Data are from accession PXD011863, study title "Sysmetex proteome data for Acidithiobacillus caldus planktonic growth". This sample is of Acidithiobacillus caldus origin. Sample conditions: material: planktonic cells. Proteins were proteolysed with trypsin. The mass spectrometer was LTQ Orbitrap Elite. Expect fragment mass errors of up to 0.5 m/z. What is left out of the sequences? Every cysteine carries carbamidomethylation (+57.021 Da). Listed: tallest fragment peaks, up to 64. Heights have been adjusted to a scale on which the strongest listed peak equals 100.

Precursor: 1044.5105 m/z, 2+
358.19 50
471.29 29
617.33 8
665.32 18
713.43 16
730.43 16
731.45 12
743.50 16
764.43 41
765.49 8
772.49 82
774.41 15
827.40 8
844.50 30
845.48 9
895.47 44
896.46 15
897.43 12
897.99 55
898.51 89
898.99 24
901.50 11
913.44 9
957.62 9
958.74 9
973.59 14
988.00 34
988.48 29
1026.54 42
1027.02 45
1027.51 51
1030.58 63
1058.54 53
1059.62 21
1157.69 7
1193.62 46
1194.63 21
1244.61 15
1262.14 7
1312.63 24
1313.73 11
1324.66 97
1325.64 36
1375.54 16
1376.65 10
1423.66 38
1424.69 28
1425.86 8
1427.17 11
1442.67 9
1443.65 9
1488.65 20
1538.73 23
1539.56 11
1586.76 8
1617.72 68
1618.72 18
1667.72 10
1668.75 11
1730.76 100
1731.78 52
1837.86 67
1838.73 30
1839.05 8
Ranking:
1. IHGLEDVMYGEMLELPGGK | 99%
Mods: none
Elemental formula: C92H146N22O29S2
Mass error: -0.1 ppm
Matched intensity: 65%
Cleavages seen: 14 of 18
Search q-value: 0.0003
Protein's organism: Acidithiobacillus caldus
Observed mass: 2087.006 Da
Order taken from the database: G3-L4, P16-K19
Fragment annotation: 358.19 (y4), 471.29 (y5), 665.32 (b6), 713.43 (y7), 764.43 (b7), 765.49 (b7 isotope), 827.40 (y8-NH3), 844.50 (y8), 845.48 (y8 isotope), 895.47 (b8), 896.46 (b8 isotope), 973.59 (y9), 988.00 (y18(2+)), 1030.58 (y10), 1058.54 (b9), 1059.62 (b9 isotope), 1193.62 (y11), 1194.63 (y11 isotope), 1244.61 (b11), 1324.66 (y12), 1325.64 (y12 isotope), 1375.54 (b12), 1376.65 (b12 isotope), 1423.66 (y13), 1424.69 (y13 isotope), 1488.65 (b13), 1538.73 (y14), 1539.56 (y14 isotope), 1617.72 (b14), 1618.72 (b14 isotope), 1667.72 (y15), 1668.75 (y15 isotope), 1730.76 (b15), 1731.78 (b15 isotope), 1837.86 (y17), 1838.73 (y17 isotope)